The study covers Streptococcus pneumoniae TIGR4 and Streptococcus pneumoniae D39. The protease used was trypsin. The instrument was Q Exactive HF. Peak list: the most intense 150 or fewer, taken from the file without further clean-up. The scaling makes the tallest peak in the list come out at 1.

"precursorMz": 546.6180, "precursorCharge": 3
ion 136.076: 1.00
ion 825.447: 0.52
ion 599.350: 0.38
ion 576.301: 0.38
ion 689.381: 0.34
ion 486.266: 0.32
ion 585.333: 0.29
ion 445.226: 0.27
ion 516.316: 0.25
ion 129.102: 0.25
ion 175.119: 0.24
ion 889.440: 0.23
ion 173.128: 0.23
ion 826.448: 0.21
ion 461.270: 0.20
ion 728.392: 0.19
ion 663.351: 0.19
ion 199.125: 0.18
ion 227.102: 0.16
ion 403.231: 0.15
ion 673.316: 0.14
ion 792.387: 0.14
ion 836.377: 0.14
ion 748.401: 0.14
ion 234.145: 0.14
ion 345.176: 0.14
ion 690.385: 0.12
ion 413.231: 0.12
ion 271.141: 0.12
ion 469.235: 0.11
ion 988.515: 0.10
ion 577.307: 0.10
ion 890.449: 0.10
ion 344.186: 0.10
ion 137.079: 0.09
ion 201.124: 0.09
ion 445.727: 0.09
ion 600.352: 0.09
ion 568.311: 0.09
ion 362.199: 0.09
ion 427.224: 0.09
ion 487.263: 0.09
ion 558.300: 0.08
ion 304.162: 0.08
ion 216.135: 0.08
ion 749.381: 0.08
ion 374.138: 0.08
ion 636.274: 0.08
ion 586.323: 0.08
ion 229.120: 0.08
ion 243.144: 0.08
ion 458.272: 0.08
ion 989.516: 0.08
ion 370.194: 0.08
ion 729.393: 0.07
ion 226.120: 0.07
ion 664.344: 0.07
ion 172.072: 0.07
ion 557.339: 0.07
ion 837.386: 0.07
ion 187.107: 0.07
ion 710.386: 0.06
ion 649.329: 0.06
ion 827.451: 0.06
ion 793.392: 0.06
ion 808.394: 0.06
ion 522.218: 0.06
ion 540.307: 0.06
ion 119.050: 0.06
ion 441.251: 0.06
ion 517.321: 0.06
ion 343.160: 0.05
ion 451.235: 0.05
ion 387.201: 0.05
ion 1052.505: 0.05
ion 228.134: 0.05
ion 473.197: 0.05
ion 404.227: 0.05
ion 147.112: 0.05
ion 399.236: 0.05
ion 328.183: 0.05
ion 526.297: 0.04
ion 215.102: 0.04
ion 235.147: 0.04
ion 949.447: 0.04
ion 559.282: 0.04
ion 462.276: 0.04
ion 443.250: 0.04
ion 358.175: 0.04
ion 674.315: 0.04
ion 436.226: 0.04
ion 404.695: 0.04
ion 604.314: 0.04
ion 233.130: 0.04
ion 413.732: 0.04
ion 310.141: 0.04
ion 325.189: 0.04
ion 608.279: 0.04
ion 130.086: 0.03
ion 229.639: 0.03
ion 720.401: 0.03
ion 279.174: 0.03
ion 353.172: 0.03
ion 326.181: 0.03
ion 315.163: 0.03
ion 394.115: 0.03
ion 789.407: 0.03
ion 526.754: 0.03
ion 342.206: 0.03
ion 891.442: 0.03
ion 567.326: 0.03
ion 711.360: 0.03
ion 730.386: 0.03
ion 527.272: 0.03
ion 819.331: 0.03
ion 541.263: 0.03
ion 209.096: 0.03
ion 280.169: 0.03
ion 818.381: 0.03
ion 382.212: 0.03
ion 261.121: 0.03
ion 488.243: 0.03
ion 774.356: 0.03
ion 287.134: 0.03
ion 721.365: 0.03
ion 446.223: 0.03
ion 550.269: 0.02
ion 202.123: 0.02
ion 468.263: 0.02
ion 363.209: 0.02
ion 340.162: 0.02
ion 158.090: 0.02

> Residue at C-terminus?
Lysine, i.e. K.

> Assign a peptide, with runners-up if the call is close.
SLNKDDYIIDVQSK
Match confidence: 99%

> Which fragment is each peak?
136.08: imm(Y); 576.30: y5; 689.38: y6; 129.10: y1-H2O; 173.13: a2; 461.27: y4; 673.32: b6; 836.38: b7; 234.15: y2; 345.18: y3-NH3; 690.39: y6 M+1; 577.31: y5 M+1; 344.19: y3-H2O; 137.08: imm(Y) M+1; 201.12: b2; 362.20: y3; 216.14: y2-H2O; 837.39: b7 M+1; 522.22: internal KDDY; 343.16: internal DVQ; 473.20: internal NKDD; 147.11: y1; 235.15: y2 M+1; 949.45: b8; 559.28: y5-NH3; 462.28: y4 M+1; 674.32: b6 M+1; 130.09: y1-NH3; 315.16: b3; 541.26: b5-NH3; 818.38: b7-H2O
Probably co-isolated: SKGNVVYPEM[Oxidation]LVER [z=3] - 175.12: y1; 304.16: y2; 403.23: y3; 486.27: b5; 516.32: y4; 585.33: b6; 663.35: y5; 748.40: b7; 792.39: y6; 889.44: y7; 1052.51: y8